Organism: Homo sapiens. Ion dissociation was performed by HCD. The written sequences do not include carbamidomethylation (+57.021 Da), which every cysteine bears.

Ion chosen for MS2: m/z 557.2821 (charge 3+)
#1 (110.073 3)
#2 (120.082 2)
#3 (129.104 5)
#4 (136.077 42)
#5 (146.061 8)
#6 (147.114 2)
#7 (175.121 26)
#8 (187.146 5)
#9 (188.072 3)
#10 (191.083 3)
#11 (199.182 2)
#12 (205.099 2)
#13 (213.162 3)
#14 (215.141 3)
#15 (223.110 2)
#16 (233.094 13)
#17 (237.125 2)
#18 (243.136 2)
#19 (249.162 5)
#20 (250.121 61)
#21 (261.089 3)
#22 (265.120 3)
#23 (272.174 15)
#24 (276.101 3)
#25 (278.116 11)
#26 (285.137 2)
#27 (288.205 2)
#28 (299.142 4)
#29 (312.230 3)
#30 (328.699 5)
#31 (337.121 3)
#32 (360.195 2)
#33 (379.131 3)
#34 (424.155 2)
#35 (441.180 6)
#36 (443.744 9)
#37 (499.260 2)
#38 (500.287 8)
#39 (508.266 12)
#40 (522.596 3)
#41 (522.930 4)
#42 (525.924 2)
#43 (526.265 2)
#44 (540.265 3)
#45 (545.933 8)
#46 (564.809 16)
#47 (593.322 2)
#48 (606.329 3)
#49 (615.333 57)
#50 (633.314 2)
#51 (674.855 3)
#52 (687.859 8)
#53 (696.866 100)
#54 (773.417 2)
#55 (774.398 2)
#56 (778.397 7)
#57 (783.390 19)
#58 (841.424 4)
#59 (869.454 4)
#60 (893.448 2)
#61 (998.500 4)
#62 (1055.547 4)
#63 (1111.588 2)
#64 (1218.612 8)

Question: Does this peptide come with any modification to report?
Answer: No.

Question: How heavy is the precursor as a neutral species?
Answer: 1668.824 Da, obtained as 3 × (m/z − 1.00728).

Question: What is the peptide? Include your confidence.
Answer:
1. NYYTLETERPLDR	0.99

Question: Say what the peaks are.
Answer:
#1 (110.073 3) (?)
#2 (120.082 2) (?)
#3 (129.104 5) (?)
#4 (136.077 42) (imm(Y))
#5 (146.061 8) (?)
#6 (147.114 2) (?)
#7 (175.121 26) (y1)
#8 (187.146 5) (internal TL-CO)
#9 (188.072 3) (?)
#10 (191.083 3) (?)
#11 (199.182 2) (?)
#12 (205.099 2) (?)
#13 (213.162 3) (?)
#14 (215.141 3) (internal TL)
#15 (223.110 2) (?)
#16 (233.094 13) (?)
#17 (237.125 2) (internal YT-CO)
#18 (243.136 2) (internal LE)
#19 (249.162 5) (?)
#20 (250.121 61) (a2)
#21 (261.089 3) (b2-NH3)
#22 (265.120 3) (internal YT)
#23 (272.174 15) (?)
#24 (276.101 3) (?)
#25 (278.116 11) (b2)
#26 (285.137 2) (?)
#27 (288.205 2) (?)
#28 (299.142 4) (?)
#29 (312.230 3) (?)
#30 (328.699 5) (y5^2)
#31 (337.121 3) (?)
#32 (360.195 2) (?)
#33 (379.131 3) (?)
#34 (424.155 2) (b3-NH3)
#35 (441.180 6) (b3)
#36 (443.744 9) (y7^2)
#37 (499.260 2) (y8-H2O^2)
#38 (500.287 8) (y4)
#39 (508.266 12) (y8^2)
#40 (522.596 3) (?)
#41 (522.930 4) (?)
#42 (525.924 2) (?)
#43 (526.265 2) (?)
#44 (540.265 3) (?)
#45 (545.933 8) (?)
#46 (564.809 16) (y9^2)
#47 (593.322 2) (?)
#48 (606.329 3) (y10-H2O^2)
#49 (615.333 57) (y10^2)
#50 (633.314 2) (?)
#51 (674.855 3) (?)
#52 (687.859 8) (y11-H2O^2)
#53 (696.866 100) (y11^2)
#54 (773.417 2) (?)
#55 (774.398 2) (?)
#56 (778.397 7) (y12^2)
#57 (783.390 19) (?)
#58 (841.424 4) (?)
#59 (869.454 4) (y7-NH3)
#60 (893.448 2) (?)
#61 (998.500 4) (y8-NH3)
#62 (1055.547 4) (?)
#63 (1111.588 2) (y9-NH3)
#64 (1218.612 8) (?)

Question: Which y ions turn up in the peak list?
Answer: y1, y4, y5, y7, y8, y9, y10, y11 and y12.

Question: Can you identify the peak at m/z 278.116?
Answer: m/z 278.116 is assigned as b2, that is, the first 2 residues (NY), charge 1+.